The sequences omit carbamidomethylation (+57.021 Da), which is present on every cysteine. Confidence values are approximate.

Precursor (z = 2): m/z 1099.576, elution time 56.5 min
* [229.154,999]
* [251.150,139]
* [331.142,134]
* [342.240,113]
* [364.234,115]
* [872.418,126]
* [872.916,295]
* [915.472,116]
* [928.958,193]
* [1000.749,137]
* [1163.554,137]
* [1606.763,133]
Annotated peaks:
m/z 229.154: y2
m/z 342.240: y3
m/z 251.150: b2
m/z 364.234: b3
m/z 872.418: b15^2
m/z 928.958: b16^2
m/z 331.142: int(LCG)
Candidates:
- IHIPPPLCNQNELCGILPL | fairly confident
Mods: only the fixed ones
Calculated monoisotopic mass: 2197.1388 Da
Explained intensity: 69%
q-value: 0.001
Protein match: Thiamin pyrophosphokinase thiamin-binding domain-containing protein (NEZAVI_LOCUS10372, A0A9P0HGG9)
Specificity: one end was not made by the enzyme

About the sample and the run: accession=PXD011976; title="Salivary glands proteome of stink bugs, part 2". Species of origin: Nezara viridula. Experimental condition: material: salivary glands; sex and stage: mature female; extract: soluble protein extract, trypsin digest. Enzymatic digestion was performed using trypsin. Instrument | Q Exactive Plus.